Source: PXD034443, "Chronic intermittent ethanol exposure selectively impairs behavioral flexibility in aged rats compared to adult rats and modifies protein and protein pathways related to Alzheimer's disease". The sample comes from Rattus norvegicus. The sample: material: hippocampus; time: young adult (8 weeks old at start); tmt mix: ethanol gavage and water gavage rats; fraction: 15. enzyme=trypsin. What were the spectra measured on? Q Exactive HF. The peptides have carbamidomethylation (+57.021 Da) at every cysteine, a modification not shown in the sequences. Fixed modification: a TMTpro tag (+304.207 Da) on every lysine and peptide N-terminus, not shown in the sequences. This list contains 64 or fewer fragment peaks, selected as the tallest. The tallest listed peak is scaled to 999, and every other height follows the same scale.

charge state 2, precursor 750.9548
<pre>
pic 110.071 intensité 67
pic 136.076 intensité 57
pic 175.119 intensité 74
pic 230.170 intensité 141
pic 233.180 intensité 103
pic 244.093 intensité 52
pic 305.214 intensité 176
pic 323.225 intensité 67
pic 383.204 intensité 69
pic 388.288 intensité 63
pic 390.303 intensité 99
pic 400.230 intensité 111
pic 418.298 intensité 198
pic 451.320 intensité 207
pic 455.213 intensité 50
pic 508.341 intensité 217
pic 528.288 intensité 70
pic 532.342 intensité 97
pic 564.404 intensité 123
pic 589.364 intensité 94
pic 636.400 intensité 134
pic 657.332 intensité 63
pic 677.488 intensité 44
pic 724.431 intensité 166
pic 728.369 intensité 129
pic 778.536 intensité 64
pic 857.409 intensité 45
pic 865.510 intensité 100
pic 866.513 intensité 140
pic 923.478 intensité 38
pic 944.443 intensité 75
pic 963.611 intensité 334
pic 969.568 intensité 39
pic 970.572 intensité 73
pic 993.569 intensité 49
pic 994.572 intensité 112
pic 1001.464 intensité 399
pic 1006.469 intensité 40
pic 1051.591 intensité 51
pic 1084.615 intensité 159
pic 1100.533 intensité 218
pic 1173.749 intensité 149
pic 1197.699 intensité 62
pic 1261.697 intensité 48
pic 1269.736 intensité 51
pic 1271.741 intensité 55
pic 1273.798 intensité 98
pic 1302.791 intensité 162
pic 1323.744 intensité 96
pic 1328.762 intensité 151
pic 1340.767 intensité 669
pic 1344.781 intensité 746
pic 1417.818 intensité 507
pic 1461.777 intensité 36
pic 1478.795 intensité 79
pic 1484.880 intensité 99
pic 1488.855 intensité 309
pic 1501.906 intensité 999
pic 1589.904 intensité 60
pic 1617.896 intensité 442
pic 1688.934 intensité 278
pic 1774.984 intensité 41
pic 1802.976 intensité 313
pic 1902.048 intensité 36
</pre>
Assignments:
m/z 451.320: y1
m/z 508.341: y2
m/z 636.400: y3
m/z 969.568: y6
m/z 418.298: b1
m/z 532.342: b2
m/z 589.364: b3
m/z 865.510: b5
m/z 993.569: b6
m/z 390.303: a1
m/z 136.076: imm. Y
m/z 305.214: cleaved tag
Likeliest peptide: LNGYIQGK
Confidence: high
Elemental formula: C56[13C]14H115N13[15N]4O18; Monoisotopic mass: 1499.8957 Da; Bond coverage: 6 of 7; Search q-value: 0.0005